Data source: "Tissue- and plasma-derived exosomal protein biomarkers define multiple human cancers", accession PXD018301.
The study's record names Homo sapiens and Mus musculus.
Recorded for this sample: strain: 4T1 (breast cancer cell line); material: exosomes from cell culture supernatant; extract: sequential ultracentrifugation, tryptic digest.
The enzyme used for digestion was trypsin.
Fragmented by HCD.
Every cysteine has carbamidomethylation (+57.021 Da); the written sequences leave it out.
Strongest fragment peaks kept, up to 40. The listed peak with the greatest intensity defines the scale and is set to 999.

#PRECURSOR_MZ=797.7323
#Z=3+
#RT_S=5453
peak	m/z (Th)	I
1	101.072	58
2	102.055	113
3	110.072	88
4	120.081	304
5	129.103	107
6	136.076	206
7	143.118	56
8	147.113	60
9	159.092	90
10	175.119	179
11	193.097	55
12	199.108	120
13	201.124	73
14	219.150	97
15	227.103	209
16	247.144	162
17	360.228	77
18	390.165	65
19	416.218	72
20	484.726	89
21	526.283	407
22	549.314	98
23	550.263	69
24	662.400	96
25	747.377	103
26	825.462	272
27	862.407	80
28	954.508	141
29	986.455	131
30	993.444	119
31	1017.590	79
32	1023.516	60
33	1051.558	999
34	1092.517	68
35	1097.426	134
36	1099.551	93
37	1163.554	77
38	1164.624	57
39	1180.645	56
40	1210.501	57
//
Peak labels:
ion	m/z
Imm-E	102.055
Imm-W	159.092
y1	175.119
b9-H2O++	484.726
y6	747.377
y7	862.407
b9	986.455
b18-NH3++	993.444
b10	1099.551
Putative peptide: RNDDVVASELLAVM[+15.9949]DGDWTLR, high
Theoretical neutral mass: 2390.1536 Da
Intensity explained: 18%
Backbone bonds with an ion: 5 of 20
Order taken from the database: R1-E9, L11-M14, G16-L20